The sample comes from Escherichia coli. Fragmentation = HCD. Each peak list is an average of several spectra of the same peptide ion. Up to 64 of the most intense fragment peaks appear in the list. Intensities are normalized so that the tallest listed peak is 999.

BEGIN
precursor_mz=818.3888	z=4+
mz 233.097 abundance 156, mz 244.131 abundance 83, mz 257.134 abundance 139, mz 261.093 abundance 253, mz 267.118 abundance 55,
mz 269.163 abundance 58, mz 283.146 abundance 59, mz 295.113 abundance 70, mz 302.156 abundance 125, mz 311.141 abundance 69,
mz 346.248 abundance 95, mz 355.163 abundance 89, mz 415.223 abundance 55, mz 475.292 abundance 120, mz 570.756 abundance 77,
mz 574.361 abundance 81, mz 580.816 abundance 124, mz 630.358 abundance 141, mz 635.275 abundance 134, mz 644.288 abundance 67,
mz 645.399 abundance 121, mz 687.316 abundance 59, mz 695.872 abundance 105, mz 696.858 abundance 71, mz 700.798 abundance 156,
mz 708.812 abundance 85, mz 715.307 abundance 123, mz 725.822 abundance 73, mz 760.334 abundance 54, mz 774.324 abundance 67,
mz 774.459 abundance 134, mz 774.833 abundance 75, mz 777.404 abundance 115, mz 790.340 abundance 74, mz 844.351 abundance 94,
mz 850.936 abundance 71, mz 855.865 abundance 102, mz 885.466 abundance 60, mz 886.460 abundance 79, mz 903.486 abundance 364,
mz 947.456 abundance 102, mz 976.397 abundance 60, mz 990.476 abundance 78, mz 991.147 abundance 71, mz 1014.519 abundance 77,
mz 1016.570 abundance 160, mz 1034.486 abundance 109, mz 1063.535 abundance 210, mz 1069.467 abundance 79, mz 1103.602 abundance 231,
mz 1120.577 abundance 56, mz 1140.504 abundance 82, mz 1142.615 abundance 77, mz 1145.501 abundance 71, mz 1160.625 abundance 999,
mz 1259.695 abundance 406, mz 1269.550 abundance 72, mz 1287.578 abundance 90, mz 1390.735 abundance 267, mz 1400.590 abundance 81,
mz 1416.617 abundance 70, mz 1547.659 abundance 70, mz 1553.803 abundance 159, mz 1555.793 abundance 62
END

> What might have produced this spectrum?
GIMEGEYDHLPEQAFYMVGSIEEAVEKAK
Confidence: secure, 99%

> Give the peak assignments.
[(1160.625, "y11"), (1259.695, "y12"), (903.486, "y8"), (1390.735, "y13"), (261.093, "internal ME"), (1103.602, "y10"), (1063.535, "y19++"), (1016.570, "y9"), (1553.803, "y14"), (233.097, "internal ME-CO"), (302.156, "b3"), (580.816, "y11++"), (645.399, "y6"), (475.292, "y4"), (777.404, "y14++"), (695.872, "y13++"), (947.456, "y25+++"), (346.248, "y3"), (355.163, "internal PEQ"), (244.131, "internal VGS"), (574.361, "y5"), (886.460, "y16++"), (990.476, "y26+++"), (1142.615, "y11-H2O"), (850.936, "y15++"), (1145.501, "b10"), (295.113, "internal YM"), (311.141, "internal FY"), (283.146, "internal FY-CO"), (267.118, "internal YM-CO")]

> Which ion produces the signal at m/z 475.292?
Peak m/z 475.292 -> y4: the last 4 residues (EKAK), charge 1+.